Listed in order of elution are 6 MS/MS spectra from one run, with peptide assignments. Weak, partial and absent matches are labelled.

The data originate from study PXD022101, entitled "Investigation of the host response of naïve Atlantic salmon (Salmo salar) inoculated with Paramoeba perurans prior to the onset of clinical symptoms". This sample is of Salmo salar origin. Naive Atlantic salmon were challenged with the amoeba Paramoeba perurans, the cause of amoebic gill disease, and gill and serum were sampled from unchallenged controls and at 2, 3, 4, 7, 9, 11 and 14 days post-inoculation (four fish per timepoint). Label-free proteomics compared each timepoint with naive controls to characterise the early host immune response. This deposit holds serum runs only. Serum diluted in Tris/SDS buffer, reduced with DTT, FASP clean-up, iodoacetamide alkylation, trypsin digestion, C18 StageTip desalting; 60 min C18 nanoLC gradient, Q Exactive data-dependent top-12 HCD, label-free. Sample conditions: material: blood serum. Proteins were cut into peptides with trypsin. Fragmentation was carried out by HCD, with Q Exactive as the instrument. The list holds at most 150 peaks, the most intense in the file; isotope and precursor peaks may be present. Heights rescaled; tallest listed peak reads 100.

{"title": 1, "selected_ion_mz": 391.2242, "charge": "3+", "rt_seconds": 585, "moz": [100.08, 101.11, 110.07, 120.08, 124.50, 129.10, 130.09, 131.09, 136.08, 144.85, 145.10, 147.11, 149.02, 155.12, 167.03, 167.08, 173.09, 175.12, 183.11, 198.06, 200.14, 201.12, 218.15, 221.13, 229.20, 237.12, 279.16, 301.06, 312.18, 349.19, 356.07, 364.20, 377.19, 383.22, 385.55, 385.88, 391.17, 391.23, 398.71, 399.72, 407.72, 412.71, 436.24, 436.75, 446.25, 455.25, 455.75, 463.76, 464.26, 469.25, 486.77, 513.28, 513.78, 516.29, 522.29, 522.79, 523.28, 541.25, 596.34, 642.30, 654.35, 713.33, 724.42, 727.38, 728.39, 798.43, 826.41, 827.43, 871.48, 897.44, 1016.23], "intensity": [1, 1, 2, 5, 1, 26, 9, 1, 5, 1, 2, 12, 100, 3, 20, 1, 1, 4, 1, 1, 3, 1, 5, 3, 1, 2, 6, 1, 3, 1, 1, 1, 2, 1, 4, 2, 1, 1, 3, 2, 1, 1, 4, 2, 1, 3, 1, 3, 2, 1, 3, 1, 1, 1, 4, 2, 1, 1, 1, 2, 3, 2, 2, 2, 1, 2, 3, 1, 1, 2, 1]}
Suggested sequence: KATFQH(cam)AIAK
Probability: 70%
Observed mass: 1170.651 Da
Peaks accounted for: 147.11 [y1] | 218.15 [y2] | 596.34 [y5] | 724.42 [y6] | 871.48 [y7] | 436.24 [y7^2] | 486.77 [y8^2] | 522.29 [y9^2] | 200.14 [b2] | 513.28 [b9^2] | 129.10 [y1-H2O] | 130.09 [y1-NH3] | 201.12 [y2-NH3] | 183.11 [b2-NH3] | 377.19 [b6-NH3^2] | 412.71 [b7-NH3^2] | 469.25 [b8-NH3^2] | 101.11 [a1] | 385.55 [precursor-NH3^3] | 541.25 [int. FQH(cam)A] | 110.07 [immonium H] | 120.08 [immonium F] | 131.09 [y1-NH3 isotope] | 385.88 [precursor-NH3^3 isotope] | 436.75 [y7^2 isotope] | 513.78 [b9^2 isotope] | 522.79 [y9^2 isotope]

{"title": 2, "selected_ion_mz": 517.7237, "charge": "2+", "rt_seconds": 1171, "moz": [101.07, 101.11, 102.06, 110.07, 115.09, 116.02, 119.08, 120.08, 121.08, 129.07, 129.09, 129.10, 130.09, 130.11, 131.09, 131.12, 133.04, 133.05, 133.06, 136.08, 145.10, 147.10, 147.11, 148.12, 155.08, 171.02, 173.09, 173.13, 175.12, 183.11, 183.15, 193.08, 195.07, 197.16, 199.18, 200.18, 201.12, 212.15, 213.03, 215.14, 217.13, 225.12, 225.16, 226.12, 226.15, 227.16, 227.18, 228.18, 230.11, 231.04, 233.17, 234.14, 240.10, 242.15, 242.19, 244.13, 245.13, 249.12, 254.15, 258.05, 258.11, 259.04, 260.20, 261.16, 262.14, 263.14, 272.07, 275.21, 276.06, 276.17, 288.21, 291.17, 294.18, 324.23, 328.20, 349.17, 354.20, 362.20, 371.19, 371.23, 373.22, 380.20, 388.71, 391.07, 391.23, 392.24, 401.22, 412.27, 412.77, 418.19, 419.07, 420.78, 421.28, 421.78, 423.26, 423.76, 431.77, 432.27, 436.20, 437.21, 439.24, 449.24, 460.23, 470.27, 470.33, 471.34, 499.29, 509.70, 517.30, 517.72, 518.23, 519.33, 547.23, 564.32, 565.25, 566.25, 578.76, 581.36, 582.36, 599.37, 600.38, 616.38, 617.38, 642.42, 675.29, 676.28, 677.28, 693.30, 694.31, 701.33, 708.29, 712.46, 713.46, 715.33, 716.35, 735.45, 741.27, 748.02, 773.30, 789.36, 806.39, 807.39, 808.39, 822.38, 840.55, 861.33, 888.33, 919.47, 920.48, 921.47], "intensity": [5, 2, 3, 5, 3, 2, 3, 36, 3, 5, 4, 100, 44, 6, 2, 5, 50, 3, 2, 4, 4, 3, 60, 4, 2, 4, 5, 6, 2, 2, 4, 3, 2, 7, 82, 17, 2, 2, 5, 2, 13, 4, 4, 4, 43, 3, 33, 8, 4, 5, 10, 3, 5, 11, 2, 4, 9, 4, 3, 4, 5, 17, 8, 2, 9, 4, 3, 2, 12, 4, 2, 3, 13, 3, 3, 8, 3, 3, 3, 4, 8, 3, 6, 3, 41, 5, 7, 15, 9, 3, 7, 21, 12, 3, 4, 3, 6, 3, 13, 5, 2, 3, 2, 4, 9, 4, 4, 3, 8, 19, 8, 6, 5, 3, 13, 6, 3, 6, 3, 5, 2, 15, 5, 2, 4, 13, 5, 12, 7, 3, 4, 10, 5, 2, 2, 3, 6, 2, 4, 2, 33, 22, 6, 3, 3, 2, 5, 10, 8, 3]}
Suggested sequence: C(pyrocam)DC(cam)PKPFK
Probability: 75%
Observed mass: 1033.433 Da
Peaks accounted for: 147.11 [y1] | 294.18 [y2] | 391.23 [y3] | 519.33 [y4] | 616.38 [y5] | 388.71 [y6^2] | 259.04 [b2] | 419.07 [b3] | 741.27 [b6] | 888.33 [b7] | 129.10 [y1-H2O] | 130.09 [y1-NH3] | 276.17 [y2-H2O] | 373.22 [y3-H2O] | 380.20 [y6-NH3^2] | 116.02 [a1] | 231.04 [a2] | 391.07 [a3] | 517.72 [precursor^2] | 470.27 [int. PKPF] | 101.11 [immonium K] | 120.08 [immonium F] | 133.04 [immonium C(cam)] | 121.08 [immonium F isotope] | 130.11 [y1-H2O isotope] | 131.09 [y1-NH3 isotope] | 148.12 [y1 isotope] | 392.24 [y3 isotope] | 518.23 [precursor^2 isotope] | 617.38 [y5 isotope]

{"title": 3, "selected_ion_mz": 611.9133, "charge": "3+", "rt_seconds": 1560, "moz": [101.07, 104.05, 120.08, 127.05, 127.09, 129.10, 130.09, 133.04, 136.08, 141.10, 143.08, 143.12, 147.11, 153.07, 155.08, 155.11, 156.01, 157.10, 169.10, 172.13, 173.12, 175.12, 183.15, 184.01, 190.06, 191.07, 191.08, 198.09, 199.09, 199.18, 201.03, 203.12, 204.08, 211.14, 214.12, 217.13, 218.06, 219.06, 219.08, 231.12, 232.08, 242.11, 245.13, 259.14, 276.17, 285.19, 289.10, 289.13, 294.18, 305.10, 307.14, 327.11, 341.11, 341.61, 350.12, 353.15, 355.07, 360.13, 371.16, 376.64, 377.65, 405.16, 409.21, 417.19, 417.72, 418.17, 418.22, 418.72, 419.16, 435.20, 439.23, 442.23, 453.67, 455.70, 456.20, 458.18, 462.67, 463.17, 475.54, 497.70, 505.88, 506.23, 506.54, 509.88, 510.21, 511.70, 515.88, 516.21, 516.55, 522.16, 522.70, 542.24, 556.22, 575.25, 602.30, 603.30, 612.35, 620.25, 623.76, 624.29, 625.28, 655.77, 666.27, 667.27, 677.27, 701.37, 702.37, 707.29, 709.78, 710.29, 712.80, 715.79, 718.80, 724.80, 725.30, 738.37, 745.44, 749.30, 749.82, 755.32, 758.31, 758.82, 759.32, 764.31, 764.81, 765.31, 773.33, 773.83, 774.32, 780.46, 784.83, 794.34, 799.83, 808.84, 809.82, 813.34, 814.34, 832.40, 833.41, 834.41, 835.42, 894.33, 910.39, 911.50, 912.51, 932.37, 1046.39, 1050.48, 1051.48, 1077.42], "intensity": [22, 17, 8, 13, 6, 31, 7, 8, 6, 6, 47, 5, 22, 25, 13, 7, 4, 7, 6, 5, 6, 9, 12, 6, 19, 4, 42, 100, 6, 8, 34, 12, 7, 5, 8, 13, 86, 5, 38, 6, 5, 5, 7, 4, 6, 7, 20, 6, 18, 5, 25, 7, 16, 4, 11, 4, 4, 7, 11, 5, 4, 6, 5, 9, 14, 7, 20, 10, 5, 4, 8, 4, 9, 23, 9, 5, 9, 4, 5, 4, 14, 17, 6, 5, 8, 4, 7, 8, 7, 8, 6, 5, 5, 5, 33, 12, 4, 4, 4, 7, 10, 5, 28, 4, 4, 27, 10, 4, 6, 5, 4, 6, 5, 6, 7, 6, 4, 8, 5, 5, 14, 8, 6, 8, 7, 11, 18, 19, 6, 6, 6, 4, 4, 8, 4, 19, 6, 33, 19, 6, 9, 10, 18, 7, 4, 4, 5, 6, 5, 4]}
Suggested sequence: none found
Observed mass: 1832.718 Da

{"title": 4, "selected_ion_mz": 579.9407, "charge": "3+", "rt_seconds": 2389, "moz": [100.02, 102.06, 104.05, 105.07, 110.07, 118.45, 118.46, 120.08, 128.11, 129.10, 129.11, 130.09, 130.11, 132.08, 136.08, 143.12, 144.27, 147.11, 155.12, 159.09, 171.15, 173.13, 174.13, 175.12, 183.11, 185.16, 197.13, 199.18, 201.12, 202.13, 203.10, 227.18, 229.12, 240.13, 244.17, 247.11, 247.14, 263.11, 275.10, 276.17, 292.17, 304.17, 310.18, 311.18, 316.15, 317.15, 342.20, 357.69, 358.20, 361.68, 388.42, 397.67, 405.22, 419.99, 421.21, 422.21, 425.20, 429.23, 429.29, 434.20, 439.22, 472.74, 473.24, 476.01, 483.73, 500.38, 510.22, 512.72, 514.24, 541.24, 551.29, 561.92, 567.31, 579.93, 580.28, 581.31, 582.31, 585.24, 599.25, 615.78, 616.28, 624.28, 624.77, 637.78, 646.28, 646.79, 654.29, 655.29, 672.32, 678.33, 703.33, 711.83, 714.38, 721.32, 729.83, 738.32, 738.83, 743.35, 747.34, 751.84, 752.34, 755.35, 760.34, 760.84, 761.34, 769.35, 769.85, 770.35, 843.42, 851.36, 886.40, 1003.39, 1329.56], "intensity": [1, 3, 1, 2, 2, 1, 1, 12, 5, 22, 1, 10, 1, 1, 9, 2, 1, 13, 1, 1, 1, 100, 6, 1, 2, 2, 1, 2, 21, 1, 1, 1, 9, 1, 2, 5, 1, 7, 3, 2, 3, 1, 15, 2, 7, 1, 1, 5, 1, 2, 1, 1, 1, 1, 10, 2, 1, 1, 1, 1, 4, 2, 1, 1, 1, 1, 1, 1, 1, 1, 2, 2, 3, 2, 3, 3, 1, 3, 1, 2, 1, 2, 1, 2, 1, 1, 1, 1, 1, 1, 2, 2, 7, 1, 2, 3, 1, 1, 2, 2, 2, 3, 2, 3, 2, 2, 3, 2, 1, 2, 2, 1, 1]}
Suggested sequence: SIDLLDDTEFKEYK with a sodium ion in place of a proton (+21.982 Da); the site is not settled
Probability: 90%
Observed mass: 1736.800 Da
Peaks accounted for: 147.11 [y1] | 310.18 [y2] | 439.22 [y3] | 567.31 [y4] | 714.38 [y5] | 357.69 [y5^2] | 843.42 [y6] | 472.74 [y7^2] | 541.24 [y8^2] | 769.35 [y12^2] | 201.12 [b2] | 316.15 [b3] | 429.23 [b4] | 129.10 [y1-H2O] | 130.09 [y1-NH3] | 292.17 [y2-H2O] | 421.21 [y3-H2O] | 703.33 [y11-NH3^2] | 760.34 [y12-H2O^2] | 760.84 [y12-NH3^2] | 183.11 [b2-H2O] | 173.13 [a2] | 199.18 [int. LL-CO] | 227.18 [int. LL] | 229.12 [int. ID] | 276.17 [int. FK] | 342.20 [int. IDL] | 405.22 [int. EFK] | 102.06 [immonium E] | 120.08 [immonium F] | 136.08 [immonium Y] | 130.11 [y1-H2O isotope] | 174.13 [a2 isotope] | 202.13 [b2 isotope] | 311.18 [y2 isotope] | 317.15 [b3 isotope] | 422.21 [y3-H2O isotope] | 473.24 [y7^2 isotope] | 761.34 [y12-NH3^2 isotope] | 769.85 [y12^2 isotope] | 770.35 [y12^2 2nd isotope]

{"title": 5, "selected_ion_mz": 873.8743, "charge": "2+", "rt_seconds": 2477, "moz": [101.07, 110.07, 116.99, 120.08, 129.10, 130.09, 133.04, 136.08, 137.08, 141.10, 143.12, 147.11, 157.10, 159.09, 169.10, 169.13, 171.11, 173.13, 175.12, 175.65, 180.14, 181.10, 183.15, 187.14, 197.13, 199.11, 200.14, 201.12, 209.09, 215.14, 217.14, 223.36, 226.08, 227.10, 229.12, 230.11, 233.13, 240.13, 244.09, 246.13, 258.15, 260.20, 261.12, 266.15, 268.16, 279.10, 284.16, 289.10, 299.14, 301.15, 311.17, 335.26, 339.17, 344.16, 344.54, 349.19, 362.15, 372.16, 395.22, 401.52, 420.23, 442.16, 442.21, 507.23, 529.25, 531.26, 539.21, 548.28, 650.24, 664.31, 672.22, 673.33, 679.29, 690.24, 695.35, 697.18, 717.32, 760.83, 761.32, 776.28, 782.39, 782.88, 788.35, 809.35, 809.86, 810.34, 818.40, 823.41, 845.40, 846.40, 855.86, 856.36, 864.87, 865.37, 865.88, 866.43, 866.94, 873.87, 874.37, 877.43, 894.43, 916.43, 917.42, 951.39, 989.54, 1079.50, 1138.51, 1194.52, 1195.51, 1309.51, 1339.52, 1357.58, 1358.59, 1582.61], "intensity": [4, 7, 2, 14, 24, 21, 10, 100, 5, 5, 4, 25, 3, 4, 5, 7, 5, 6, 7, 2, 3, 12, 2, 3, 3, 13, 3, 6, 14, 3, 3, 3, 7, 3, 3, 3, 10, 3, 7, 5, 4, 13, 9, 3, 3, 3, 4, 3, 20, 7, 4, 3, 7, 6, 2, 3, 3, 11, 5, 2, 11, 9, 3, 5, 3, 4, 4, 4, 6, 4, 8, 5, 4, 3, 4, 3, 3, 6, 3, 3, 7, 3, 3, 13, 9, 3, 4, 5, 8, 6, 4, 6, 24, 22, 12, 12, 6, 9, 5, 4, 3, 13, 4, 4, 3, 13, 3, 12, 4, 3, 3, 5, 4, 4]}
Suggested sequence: EPYYDYAGAFQC(cam)LK and a sodium ion in place of a proton (+21.982 Da), position not fixed by the fragments
Probability: 90%
Observed mass: 1745.734 Da
Peaks accounted for: 147.11 [y1] | 260.20 [y2] | 420.23 [y3] | 548.28 [y4] | 695.35 [y5] | 823.41 [y7] | 894.43 [y8] | 1194.52 [y10] | 1357.58 [y11] | 679.29 [y11^2] | 760.83 [y12^2] | 809.35 [y13^2] | 227.10 [b2] | 690.24 [b5] | 129.10 [y1-H2O] | 130.09 [y1-NH3] | 531.26 [y4-NH3] | 877.43 [y8-NH3] | 209.09 [b2-H2O] | 372.16 [b3-H2O] | 672.22 [b5-H2O] | 1309.51 [b11-H2O] | 1582.61 [b13-H2O] | 199.11 [a2] | 864.87 [precursor-H2O^2] | 873.87 [precursor^2] | 233.13 [int. PY-CO] | 261.12 [int. PY] | 289.10 [int. QC(cam)] | 101.07 [immonium Q] | 120.08 [immonium F] | 133.04 [immonium C(cam)] | 136.08 [immonium Y] | 137.08 [immonium Y isotope] | 809.86 [y13^2 isotope] | 865.37 [precursor-H2O^2 isotope] | 865.88 [precursor-H2O^2 2nd isotope] | 874.37 [precursor^2 isotope] | 1195.51 [y10 isotope] | 1358.59 [y11 isotope]

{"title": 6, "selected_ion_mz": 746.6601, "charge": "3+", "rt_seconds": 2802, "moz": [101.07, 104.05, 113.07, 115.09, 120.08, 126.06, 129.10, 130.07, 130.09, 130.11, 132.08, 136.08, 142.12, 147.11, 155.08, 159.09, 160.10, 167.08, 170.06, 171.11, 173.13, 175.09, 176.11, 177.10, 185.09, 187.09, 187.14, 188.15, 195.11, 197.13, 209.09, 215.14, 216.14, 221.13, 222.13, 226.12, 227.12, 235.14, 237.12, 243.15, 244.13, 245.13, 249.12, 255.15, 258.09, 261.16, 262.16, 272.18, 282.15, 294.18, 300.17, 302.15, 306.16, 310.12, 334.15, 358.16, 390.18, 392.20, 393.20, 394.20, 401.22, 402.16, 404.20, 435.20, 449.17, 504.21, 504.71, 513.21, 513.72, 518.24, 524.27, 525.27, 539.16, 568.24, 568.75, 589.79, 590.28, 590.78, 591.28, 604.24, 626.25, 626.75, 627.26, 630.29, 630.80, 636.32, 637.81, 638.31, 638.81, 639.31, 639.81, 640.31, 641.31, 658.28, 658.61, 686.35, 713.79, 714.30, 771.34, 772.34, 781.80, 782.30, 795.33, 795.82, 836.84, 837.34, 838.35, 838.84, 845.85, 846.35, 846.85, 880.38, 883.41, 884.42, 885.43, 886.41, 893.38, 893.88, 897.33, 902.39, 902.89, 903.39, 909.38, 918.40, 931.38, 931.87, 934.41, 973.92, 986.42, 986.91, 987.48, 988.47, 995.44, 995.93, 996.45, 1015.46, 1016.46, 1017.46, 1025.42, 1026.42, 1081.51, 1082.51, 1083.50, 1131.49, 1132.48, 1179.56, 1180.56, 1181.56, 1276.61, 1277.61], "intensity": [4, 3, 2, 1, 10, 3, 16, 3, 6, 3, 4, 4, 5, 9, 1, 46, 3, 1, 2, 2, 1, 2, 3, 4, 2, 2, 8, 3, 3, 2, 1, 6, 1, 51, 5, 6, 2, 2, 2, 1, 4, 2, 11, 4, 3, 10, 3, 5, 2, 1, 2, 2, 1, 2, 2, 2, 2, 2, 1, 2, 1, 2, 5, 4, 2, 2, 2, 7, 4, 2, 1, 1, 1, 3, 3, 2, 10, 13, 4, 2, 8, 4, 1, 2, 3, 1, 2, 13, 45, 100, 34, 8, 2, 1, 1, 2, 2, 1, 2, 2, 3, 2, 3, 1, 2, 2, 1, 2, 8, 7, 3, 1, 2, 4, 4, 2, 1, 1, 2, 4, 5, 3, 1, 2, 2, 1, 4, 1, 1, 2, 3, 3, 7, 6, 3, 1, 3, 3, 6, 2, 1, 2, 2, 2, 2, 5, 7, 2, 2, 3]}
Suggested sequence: TFWLTYTGQDPC(cam)LVNPC(cam)K plus a calcium ion in place of two protons (+37.947 Da), site not determined
Probability: 90%
Observed mass: 2236.958 Da
Peaks accounted for: 147.11 [y1] | 404.20 [y3] | 518.24 [y4] | 987.48 [y8] | 713.79 [y12^2] | 795.33 [y13^2] | 845.85 [y14^2] | 902.39 [y15^2] | 995.44 [y16^2] | 249.12 [b2] | 435.20 [b3] | 129.10 [y1-H2O] | 130.09 [y1-NH3] | 626.25 [y10-NH3^2] | 836.84 [y14-H2O^2] | 837.34 [y14-NH3^2] | 893.38 [y15-H2O^2] | 986.42 [y16-H2O^2] | 986.91 [y16-NH3^2] | 1081.51 [b9-NH3] | 221.13 [a2] | 401.22 [int. WLT] | 101.07 [immonium Q] | 120.08 [immonium F] | 136.08 [immonium Y] | 159.09 [immonium W] | 130.11 [y1-H2O isotope] | 160.10 [immonium W isotope] | 222.13 [a2 isotope] | 626.75 [y10-NH3^2 isotope] | 627.26 [y10-NH3^2 2nd isotope] | 714.30 [y12^2 isotope] | 795.82 [y13^2 isotope] | 846.35 [y14^2 isotope] | 846.85 [y14^2 2nd isotope] | 893.88 [y15-H2O^2 isotope] | 902.89 [y15^2 isotope] | 903.39 [y15^2 2nd isotope] | 995.93 [y16^2 isotope]